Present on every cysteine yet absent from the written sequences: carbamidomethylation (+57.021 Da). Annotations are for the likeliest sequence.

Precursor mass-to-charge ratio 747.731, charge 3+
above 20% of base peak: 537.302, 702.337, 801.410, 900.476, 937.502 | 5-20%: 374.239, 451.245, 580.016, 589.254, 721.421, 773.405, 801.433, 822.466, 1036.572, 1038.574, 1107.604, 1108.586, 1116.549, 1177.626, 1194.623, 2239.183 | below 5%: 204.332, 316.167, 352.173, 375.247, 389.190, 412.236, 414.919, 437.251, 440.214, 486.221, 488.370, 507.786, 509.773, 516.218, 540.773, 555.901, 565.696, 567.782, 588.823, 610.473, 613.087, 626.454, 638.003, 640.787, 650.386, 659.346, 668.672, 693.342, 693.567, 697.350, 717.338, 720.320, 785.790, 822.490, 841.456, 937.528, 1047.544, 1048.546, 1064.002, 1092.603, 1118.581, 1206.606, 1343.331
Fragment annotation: y3 +NLK at 374.24, y4 +Y at 537.30, y5 +L at 650.39, y6 +A at 721.42, y7 +T at 822.47, y8 +D at 937.50, y9 +V at 1036.57, y10 +A at 1107.60, y11 +S at 1194.62, b5 at 589.25, b6 +L at 702.34, b7 +V at 801.41, b8 +V at 900.48, b9 +F at 1047.54, b10++ +S at 567.78, y9-H2O++ at 509.77, y11-NH3 at 1177.63, y11-H2O++ at 588.82, b10-H2O at 1116.55, b9 13C at 1048.55
ID: SREESLVVFSAVDTALYNLK
Assignment confidence: almost certain, 99%
Also possible: none
Monoisotopic mass: 2240.1689 Da; Intensity explained: 65%; Residues whose order the peaks leave open: S1-S5, N18-K20

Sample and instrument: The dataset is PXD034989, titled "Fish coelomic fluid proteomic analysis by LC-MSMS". Digestion: trypsin. Mass spectrometer: timsTOF Pro.